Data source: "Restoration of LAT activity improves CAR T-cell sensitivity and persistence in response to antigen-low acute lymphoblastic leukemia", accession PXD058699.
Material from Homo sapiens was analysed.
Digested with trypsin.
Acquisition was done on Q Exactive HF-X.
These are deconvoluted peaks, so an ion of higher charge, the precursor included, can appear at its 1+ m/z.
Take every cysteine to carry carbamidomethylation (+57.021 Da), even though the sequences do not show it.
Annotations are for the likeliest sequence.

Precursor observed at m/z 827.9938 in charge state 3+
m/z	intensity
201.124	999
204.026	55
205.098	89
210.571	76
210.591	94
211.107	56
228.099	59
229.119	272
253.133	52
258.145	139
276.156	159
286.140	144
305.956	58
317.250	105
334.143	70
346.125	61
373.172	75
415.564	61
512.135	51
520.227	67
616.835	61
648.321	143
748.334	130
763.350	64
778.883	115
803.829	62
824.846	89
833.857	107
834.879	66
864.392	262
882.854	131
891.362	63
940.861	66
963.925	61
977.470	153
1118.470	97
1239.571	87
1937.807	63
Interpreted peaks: 276.156 = y2 | 520.227 = y4 | 648.321 = y5 | 763.350 = y6 | 864.392 = y7 | 977.470 = y8 | 1239.571 = y10 | 882.854 = y15²⁺ | 229.119 = b2 | 286.140 = b3 | 373.172 = b4 | 833.857 = y15-H3PO4²⁺ | 891.362 = y16-H3PO4²⁺ | 211.107 = b2-H2O | 201.124 = a2 | 258.145 = a3 | 346.125 = TED internal
Best match: DLGSTEDGDGT[Phospho]DDFLTDKEDEK, 0.98
Elemental formula: C97H149N24O50P | Error: +0.1 ppm | Share of listed intensity explained: 65% | Bonds covered: 11 of 21 | Protein match: Surfeit locus protein 2 (SURF2, Q15527) | Location: 180-201 | Protein's organism: Homo sapiens | Observed mass: 2480.960 Da